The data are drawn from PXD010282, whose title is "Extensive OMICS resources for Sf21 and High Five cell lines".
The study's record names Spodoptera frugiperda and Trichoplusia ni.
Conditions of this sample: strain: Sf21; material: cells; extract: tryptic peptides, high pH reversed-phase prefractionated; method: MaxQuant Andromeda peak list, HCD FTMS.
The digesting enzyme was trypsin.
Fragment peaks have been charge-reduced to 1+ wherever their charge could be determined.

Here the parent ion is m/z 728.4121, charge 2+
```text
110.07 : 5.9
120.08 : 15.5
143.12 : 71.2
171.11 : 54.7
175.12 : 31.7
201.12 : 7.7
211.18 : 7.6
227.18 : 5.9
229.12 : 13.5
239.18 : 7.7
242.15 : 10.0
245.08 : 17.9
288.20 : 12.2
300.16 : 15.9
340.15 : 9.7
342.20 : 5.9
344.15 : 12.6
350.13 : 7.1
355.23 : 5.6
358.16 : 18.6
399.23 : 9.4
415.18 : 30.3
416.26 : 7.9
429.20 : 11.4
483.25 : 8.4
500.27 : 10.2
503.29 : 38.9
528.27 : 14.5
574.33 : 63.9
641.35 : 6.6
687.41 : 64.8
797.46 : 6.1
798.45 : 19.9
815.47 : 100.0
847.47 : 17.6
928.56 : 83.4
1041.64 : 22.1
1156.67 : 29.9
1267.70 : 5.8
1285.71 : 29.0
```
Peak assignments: a2 = 143.12; b2 = 171.11; y1 = 175.12; int. VE-CO = 201.12; int. LL = 227.18; int. VE = 229.12; int. LQ = 242.15; int. ED = 245.08; y2 = 288.20; b3 = 300.16; int. EDL-H2O = 340.15; int. DLL = 342.20; int. VED = 344.15; int. LLQ = 355.23; int. EDL = 358.16; b4 = 415.18; y3 = 416.26; a5 = 500.27; y4 = 503.29; b5 = 528.27; y5 = 574.33; b6 = 641.35; y6 = 687.41; y7-H2O = 797.46; y7-NH3 = 798.45; y7 = 815.47; y8 = 928.56; y9 = 1041.64; y10 = 1156.67; y11-H2O = 1267.70; y11 = 1285.71
Putative peptide: AVEDLLQLASQLR
Chance of being right: 0.99
Elemental formula: C63H110N18O21 | Calculated mass: 1454.8093 Da | Bond coverage: 11 of 12 | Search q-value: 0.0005 | Order not shown by the fragments: A1-V2